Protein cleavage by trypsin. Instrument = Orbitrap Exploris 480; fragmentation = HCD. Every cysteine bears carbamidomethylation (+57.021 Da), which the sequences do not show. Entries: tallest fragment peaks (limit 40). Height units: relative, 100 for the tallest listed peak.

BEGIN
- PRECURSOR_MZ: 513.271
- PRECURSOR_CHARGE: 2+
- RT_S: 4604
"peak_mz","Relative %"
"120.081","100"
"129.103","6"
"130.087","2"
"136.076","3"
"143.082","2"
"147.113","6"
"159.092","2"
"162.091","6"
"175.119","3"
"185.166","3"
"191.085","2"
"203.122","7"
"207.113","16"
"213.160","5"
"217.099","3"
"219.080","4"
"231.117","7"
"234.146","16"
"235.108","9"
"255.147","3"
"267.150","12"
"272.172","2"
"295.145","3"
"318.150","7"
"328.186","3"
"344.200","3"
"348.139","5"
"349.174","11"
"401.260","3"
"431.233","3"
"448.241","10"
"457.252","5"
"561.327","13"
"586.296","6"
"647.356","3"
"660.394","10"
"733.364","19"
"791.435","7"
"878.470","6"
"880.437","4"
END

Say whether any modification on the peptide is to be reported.
No, there is none to report.

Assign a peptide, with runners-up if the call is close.
FSMVIVDSK
Confidence: 0.99

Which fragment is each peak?
120.081 imm. F | 129.103 y1-18 | 130.087 y1-17 | 147.113 y1 | 185.166 int(VI-28) | 191.085 int(SM-28) | 203.122 int(MV-28) | 207.113 a2 | 213.160 int(VI) | 217.099 b2-18 | 219.080 int(SM) | 231.117 int(MV) | 234.146 y2 | 235.108 b2 | 318.150 int(SMV) | 328.186 int(IVD) | 344.200 int(MVI) | 348.139 b3-18 | 349.174 y3 | 431.233 int(SMVI) | 448.241 y4 | 561.327 y5 | 660.394 y6 | 791.435 y7 | 878.470 y8